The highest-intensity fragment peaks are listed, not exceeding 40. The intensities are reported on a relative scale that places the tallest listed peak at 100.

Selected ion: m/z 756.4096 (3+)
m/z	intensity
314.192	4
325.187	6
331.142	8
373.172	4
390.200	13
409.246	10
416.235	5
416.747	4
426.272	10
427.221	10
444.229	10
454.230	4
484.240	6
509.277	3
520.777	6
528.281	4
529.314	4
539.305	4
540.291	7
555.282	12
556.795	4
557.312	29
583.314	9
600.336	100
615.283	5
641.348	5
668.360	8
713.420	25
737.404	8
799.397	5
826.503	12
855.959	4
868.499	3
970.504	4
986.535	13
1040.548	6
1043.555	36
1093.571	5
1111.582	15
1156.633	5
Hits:
1) QALLMPTLDGAIGC(pam)LVPLNEK: 35%
Observed mass: 2266.207 Da
Interpreted peaks: 390.200 (y3), 600.336 (y5), 986.535 (y8), 1043.555 (y9), 1156.633 (y10), 855.959 (y16++), 426.272 (b4), 557.312 (b5), 868.499 (b8), 1040.548 (b10), 1111.582 (b11), 373.172 (y3-NH3), 583.314 (y5-NH3), 409.246 (b4-NH3), 539.305 (b5-H2O), 540.291 (b5-NH3), 737.404 (b7-H2O), 1093.571 (b11-H2O), 529.314 (a5), 325.187 (internal PLN), 427.221 (internal PTLD), 444.229 (internal GC(pam)LV), 454.230 (internal PLNE), 484.240 (internal PTLDG)

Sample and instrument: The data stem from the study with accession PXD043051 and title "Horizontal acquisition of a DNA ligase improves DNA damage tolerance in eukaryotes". Sample source (organism): Adineta vaga. The sample was digested using trypsin. Acquired on timsTOF Pro.